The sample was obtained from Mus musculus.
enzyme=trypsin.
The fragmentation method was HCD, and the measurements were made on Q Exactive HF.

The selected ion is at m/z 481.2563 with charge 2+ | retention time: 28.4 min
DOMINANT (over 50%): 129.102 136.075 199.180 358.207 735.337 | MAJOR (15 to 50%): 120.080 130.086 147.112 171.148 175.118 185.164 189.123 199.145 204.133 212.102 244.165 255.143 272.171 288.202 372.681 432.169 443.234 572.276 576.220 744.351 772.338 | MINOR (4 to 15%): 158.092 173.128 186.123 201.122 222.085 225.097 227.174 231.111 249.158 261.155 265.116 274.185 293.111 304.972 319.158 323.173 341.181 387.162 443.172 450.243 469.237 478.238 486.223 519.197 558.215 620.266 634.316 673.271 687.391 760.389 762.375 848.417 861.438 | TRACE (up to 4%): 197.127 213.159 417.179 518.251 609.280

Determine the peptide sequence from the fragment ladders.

The precursor at m/z 481.2563 with charge 2+ has a neutral mass of 960.498 Da.

y-ion ladder, read starting at the C-terminus, from H2O plus a proton (19.018):
y1 175.118: +156.100 = R
y2 272.171: +97.053 = P
y4 443.234: +171.063 = tentatively G + N, order unknown
y5 572.276: +129.042 = E
y6 735.337: +163.061 = Y
y7 848.417: +113.080 = L/I
The whole peptide (MH+) lies 113.09 above the last y ion, matching L/I

Together the steps give LLYE(171.063 Da)PR, with each open stretch written as its mass. Each L may be isoleucine.

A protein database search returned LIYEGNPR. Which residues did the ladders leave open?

The gap of 171.063 is GN, calculated 171.064.
Peptide mass: 960.503 Da (calculated).

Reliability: 0.99
What each peak is: 735.34 y6+ | 136.08 imm Y | 199.18 a2+ | 443.23 y4+ | 255.14 y2-NH3+ | 175.12 y1+ | 572.28 y5+ | 272.17 y2+ | 158.09 y1-NH3+ | 227.17 b2+ | 848.42 y7+